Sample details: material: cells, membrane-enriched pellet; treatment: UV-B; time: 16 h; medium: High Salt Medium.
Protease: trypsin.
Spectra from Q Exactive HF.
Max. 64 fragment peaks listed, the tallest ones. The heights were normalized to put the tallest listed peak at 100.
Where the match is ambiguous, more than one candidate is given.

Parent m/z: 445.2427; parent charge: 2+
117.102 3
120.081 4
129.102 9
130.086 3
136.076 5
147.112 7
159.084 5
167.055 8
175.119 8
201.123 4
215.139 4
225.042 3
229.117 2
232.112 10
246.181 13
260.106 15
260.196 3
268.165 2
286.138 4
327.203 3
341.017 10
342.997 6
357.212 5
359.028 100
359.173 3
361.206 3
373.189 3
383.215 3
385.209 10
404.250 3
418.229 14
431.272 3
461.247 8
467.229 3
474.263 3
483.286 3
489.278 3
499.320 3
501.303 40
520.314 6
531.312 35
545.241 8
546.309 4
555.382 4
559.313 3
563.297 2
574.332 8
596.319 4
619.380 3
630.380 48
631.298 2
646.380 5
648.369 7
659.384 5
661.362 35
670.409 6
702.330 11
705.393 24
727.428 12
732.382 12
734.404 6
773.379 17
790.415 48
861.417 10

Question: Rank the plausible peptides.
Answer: VC[Carbamidomethyl]VLGDVK (99%)

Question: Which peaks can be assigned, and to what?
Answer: 147.112 [y1], 246.181 [y2], 361.206 [y3], 418.229 [y4], 531.312 [y5], 630.380 [y6], 790.415 [y7], 260.106 [b2], 359.173 [b3], 129.102 [y1-H2O], 130.086 [y1-NH3], 773.379 [y7-NH3], 232.112 [a2], 286.138 [internal-LGD], 373.189 [internal-C[Carbamidomethyl]VL], 385.209 [internal-VLGD]

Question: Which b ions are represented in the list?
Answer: b2 and b3.

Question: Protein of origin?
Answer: Ribosomal protein (CHLRE_02g101350v5, A8I4T2), residues 64 to 71.

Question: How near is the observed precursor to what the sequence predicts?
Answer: Against the calculated m/z of 445.2442, the error is -3.4 ppm.